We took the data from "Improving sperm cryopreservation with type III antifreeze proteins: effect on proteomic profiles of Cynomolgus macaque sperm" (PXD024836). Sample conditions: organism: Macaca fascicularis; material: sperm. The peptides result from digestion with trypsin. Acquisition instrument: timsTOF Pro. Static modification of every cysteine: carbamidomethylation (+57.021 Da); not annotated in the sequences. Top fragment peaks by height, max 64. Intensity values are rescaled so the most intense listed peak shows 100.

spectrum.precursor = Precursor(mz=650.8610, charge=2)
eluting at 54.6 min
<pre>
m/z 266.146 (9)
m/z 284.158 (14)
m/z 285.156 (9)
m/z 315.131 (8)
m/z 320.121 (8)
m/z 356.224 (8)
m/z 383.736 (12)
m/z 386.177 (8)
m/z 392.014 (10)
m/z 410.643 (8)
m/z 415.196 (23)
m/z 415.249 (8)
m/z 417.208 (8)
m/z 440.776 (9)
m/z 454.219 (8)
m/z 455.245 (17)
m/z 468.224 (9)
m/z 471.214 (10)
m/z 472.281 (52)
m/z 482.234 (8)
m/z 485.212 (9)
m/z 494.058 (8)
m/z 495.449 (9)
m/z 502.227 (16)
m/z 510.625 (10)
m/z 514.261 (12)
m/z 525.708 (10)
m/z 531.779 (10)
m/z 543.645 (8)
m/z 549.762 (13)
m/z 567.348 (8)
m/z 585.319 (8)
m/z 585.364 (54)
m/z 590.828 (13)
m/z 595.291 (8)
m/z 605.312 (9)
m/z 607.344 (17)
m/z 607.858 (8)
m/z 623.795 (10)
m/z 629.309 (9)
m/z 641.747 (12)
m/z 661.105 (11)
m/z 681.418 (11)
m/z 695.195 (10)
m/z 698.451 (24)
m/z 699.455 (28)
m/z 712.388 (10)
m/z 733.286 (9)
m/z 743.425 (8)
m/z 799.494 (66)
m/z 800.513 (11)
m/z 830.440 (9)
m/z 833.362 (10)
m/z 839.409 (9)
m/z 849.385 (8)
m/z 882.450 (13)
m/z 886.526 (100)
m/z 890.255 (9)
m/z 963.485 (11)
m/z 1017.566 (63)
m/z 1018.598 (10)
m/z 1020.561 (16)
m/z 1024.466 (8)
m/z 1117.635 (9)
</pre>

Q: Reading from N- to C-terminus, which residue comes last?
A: Arginine, R.

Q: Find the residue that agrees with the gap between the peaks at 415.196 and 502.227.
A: The observed gap, 87.031, agrees with the residue mass of serine (S), 87.032.

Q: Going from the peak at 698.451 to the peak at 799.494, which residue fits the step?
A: The residue mass of threonine (T) is 101.048, which matches the gap of 101.043.

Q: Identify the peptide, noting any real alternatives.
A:
1. SPVMSTLLPSLR: 99%

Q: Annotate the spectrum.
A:
266.146,b3-H2O
284.158,b3
415.196,b4
415.249,STLL internal
472.281,y4
502.227,b5
585.364,y5
607.344,y11^2+
681.418,y6-NH3
698.451,y6
799.494,y7
886.526,y8
1017.566,y9